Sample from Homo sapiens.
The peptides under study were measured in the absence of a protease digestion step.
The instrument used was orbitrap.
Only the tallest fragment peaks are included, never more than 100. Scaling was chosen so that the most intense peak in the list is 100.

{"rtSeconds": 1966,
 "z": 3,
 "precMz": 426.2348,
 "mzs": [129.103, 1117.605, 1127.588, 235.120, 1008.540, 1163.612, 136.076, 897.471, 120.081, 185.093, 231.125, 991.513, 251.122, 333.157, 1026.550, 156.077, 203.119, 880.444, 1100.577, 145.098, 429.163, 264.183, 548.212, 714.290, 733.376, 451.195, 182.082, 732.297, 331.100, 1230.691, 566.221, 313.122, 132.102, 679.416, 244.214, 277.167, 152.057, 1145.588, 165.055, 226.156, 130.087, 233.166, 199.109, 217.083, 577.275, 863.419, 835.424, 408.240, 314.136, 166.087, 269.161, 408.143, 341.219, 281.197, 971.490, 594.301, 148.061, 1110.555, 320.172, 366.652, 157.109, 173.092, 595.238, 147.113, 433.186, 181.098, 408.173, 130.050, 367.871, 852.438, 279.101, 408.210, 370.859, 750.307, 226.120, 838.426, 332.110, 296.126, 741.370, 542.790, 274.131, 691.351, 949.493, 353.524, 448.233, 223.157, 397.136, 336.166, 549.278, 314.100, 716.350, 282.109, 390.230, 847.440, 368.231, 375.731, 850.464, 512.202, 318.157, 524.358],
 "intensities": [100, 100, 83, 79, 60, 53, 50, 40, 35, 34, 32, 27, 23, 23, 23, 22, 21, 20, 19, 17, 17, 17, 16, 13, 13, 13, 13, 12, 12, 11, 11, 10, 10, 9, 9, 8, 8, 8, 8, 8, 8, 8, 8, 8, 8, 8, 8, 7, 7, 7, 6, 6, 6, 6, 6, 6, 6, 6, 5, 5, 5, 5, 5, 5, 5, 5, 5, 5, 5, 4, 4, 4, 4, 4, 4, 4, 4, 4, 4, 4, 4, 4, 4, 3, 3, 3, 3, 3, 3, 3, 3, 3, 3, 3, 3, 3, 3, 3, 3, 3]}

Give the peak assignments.
- Imm-F, 120.081
- y1, 132.102
- Imm-Y, 136.076
- y2, 269.161
- b2, 320.172
- b3, 448.233
- a4, 549.278
- b4, 577.275
- b5-NH3, 716.350
- b5, 733.376
- b6-NH3, 863.419
- b6, 880.444
- b7-NH3, 991.513
- b7, 1008.540
- b8-H2O, 1127.588

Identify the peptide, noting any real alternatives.
RYQERFKHI
Reliability: almost certain
Could also be: none in contention

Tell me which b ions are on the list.
b2, b3, b4, b5, b6 and b7.

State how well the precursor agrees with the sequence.
The computed m/z is 426.2352; the error is therefore -0.8 ppm.

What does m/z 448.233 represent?
The ion b3 gives the peak at m/z 448.233; it corresponds to the first 3 residues (RYQ), charge 1+.

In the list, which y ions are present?
y1 and y2.